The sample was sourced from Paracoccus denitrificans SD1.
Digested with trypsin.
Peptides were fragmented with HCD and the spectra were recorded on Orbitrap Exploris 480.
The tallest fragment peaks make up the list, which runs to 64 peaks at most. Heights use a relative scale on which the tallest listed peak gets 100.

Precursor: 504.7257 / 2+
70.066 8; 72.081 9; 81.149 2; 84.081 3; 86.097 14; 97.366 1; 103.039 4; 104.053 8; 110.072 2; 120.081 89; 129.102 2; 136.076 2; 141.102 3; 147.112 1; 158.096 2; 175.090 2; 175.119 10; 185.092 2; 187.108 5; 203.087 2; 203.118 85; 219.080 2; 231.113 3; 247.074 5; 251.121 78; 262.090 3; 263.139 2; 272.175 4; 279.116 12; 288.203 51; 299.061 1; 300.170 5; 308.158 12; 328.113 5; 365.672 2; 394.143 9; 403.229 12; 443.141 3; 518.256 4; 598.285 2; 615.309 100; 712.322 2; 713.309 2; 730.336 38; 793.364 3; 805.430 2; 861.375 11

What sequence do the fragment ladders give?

In neutral form, the 2+ precursor at m/z 504.7257 has a mass of 1007.437 Da.

Stepping through the y ions from the C-terminus, beginning from water plus a proton (19.018):
y1 175.119: +156.101 = R
y2 288.203: +113.084 = L/I
y3 403.229: +115.026 = D
y4 518.256: +115.027 = D
y5 615.309: +97.053 = P
y6 730.336: +115.027 = D
y7 861.375: +131.039 = M
End of the y ladder to MH+: 147.07 = F

The b series goes from the N-terminus, and its starting value is a proton (1.007):
b2 279.116: +278.109 = possibly D + Y, or F + M
b3 394.143: +115.027 = D

The peptide in the match is FMDPDDLR, at 1007.438 Da by calculation. The ladders do not distinguish L from I.

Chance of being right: 99%
Ion assignments: Imm-P 70.066, Imm-L/I 86.097, Imm-M 104.053, Imm-F 120.081, y(1) 175.119, internal MD-CO 219.080, internal MD 247.074, a(2) 251.121, b(2) 279.116, y(2) 288.203, y(5) 2+ 308.158, internal DPD 328.113, y(6) 2+ 365.672, b(3) 394.143, y(3) 403.229, internal DPDD 443.141, y(4) 518.256, y(5)-NH3 598.285, y(5) 615.309, y(6)-H2O 712.322, y(6)-NH3 713.309, y(6) 730.336, y(7) 861.375